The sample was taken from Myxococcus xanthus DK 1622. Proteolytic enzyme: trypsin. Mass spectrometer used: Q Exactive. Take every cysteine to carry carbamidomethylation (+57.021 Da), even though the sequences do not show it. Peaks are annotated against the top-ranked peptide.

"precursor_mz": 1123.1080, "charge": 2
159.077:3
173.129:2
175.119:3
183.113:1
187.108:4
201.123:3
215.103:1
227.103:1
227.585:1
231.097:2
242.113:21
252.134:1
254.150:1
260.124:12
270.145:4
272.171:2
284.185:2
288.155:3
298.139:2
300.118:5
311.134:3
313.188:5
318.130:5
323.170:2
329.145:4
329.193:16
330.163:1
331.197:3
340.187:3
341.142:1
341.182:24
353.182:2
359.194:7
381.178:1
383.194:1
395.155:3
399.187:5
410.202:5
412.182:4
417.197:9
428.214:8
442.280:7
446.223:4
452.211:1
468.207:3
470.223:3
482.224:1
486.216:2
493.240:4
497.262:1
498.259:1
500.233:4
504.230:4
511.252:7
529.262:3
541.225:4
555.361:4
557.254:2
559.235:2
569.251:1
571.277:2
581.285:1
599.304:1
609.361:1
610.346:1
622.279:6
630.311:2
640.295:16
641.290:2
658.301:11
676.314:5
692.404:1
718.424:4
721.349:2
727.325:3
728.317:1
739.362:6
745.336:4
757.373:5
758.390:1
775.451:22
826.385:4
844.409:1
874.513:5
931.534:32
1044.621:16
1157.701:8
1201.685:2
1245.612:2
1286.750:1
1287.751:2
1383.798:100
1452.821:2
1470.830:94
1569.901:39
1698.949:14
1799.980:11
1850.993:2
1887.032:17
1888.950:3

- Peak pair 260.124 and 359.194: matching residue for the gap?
  The match is valine (V): gap 99.070, residue mass 99.068.

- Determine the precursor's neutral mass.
  2244.201 Da = 2 × (m/z − 1.00728).

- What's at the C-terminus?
  It is arginine (R).

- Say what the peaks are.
    175.12 y1
  272.17 y2
  329.19 y3
  442.28 y4
  555.36 y5
  718.42 y6
  775.45 y7
  874.51 y8
  931.53 y9
  1044.62 y10
  1157.70 y11
  1286.75 y12
  1383.80 y13
  692.40 y13^2
  1470.83 y14
  1569.90 y15
  1698.95 y16
  1799.98 y17
  1887.03 y18
  159.08 b2
  260.12 b3
  359.19 b4
  446.22 b5
  676.31 b7
  1452.82 y14-18
  242.11 b3-18
  341.18 b4-18
  428.21 b5-18
  529.26 b6-18
  658.30 b7-18
  757.37 b8-18
  844.41 b9-18
  331.20 a4
  173.13 int(TV-28)
  183.11 int(TV-18)
  187.11 int(VS)
  201.12 int(TV)
  227.10 int(PE)
  231.10 int(TE)
  270.15 int(TVS-18)
  288.16 int(TVS)
  300.12 int(STE-18)
  318.13 int(STE)
  330.16 int(TEV)
  340.19 int(PEL)
  417.20 int(VSTE)
  609.36 int(PELLGV)
  1287.75 y12 13C

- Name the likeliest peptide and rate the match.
  SATVSTEVSPELLGVGYIIGPR
Estimated probability: 0.99

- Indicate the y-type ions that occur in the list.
  y1, y2, y3, y4, y5, y6, y7, y8, y9, y10, y11, y12, y13, y14, y15, y16, y17 and y18.

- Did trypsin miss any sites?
  No missed sites.